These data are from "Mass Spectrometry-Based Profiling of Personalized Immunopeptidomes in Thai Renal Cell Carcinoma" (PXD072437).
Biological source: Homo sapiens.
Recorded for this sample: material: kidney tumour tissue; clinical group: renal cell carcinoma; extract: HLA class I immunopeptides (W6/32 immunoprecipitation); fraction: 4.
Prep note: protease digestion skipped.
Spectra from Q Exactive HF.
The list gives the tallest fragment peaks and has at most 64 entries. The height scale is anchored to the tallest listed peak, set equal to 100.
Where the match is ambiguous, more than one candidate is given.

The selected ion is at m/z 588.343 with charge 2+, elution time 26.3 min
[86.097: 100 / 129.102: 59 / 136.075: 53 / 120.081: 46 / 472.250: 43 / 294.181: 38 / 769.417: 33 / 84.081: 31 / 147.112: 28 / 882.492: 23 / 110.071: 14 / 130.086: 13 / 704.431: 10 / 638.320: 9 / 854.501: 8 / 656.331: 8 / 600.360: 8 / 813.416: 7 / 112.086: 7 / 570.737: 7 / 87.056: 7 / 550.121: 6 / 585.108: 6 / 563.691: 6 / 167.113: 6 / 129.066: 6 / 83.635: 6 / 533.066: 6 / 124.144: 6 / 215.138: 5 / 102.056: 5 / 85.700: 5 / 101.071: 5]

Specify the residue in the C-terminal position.
Lysine (K)

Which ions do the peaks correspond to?
- y1, 147.112
- y2, 294.181
- y6, 704.431
- b4, 472.250
- b6, 656.331
- b7, 769.417
- b8, 882.492
- y1-H2O, 129.102
- y1-NH3, 130.086
- b6-H2O, 638.320
- a8, 854.501
- immonium K-NH3, 84.081
- immonium L/I, 86.097
- immonium R-NH3, 112.086
- immonium F, 120.081

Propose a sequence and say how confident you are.
RVTDPSLIFK
Est. probability: 0.99

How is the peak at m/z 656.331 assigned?
Ion b6 is the peak at m/z 656.331: the first 6 residues (RVTDPS), charge 1+.

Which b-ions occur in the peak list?
b4, b6, b7 and b8.

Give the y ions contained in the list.
y1, y2 and y6.